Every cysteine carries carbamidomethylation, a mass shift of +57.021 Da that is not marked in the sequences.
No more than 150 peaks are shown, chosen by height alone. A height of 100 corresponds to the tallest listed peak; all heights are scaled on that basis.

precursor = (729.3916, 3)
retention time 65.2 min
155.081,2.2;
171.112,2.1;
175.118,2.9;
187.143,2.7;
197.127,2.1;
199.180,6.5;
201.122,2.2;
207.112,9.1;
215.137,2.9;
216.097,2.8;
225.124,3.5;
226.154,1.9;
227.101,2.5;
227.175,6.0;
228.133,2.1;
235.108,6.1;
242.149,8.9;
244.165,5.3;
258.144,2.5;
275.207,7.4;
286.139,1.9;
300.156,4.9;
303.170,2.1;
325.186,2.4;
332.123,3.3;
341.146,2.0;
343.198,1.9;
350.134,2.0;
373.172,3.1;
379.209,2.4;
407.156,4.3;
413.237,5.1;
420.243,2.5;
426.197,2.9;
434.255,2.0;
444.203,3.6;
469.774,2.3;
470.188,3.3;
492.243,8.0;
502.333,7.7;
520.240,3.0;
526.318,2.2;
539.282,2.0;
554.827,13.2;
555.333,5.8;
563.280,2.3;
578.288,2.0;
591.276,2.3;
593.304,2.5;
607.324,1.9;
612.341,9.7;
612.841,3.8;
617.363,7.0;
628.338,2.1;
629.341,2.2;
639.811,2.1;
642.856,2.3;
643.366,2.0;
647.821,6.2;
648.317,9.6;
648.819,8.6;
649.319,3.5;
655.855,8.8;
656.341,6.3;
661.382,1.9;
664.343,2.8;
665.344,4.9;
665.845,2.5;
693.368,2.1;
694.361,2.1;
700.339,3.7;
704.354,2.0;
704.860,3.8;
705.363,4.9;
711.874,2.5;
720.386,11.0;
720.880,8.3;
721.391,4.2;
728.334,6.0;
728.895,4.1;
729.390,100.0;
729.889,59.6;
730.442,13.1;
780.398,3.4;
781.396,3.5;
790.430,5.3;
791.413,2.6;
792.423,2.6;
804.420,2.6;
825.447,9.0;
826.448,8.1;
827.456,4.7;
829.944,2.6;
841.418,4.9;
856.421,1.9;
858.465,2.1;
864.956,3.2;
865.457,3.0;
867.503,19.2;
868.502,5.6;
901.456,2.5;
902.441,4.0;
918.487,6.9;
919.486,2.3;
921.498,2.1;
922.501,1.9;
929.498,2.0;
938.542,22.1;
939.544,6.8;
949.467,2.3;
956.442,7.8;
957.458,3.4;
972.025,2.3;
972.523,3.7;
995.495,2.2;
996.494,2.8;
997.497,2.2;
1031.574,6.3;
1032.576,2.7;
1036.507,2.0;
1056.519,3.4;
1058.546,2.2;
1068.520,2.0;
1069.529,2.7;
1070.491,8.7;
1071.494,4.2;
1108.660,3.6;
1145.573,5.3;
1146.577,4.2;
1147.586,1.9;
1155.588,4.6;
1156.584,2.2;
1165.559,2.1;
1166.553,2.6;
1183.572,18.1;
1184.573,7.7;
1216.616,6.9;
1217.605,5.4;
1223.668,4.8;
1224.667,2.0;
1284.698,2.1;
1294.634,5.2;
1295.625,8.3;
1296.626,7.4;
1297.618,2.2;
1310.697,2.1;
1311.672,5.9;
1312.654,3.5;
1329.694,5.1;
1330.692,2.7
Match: LLSDTVASDPGVLQEQLATTK
Est. probability: 0.90
Elemental formula: C94H160N24O35
Theoretical neutral mass: 2185.1478 Da
Precursor error: +2.4 ppm
Backbone bonds with an ion: 9 of 20
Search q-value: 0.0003
Taxon: Homo sapiens
Precursor neutral mass: 2185.153 Da
Order not shown by the fragments: S3-V6, A7-D9, P10-G11, Q16-L17, A18-K21
Peak identities: [(729.390, "precursor^3+"), (918.487, "y8"), (199.180, "a2"), (1031.574, "y9"), (227.175, "b2"), (790.430, "y7"), (1155.588, "b12"), (902.441, "b9"), (1056.519, "b11"), (1032.576, "y9 iso1"), (420.243, "y4"), (901.456, "y8-NH3"), (919.486, "y8 iso1"), (642.856, "y12^2+"), (629.341, "b6"), (1156.584, "b12 iso1"), (1284.698, "y12"), (661.382, "y6")]

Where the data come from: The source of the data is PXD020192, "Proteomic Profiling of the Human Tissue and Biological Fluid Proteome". Origin (species): Homo sapiens. Pulverized frozen autopsy tissue extracted with 0.2% RapiGest in ammonium bicarbonate, pooled by tissue type, reduced with DTT, alkylated with iodoacetamide, trypsin digested; label-free LC-MS/MS on Q Exactive HF-X. Experimental condition: material: medulla oblongata; clinical group: normal. Enzyme used for proteolysis: trypsin. Fragmented using HCD.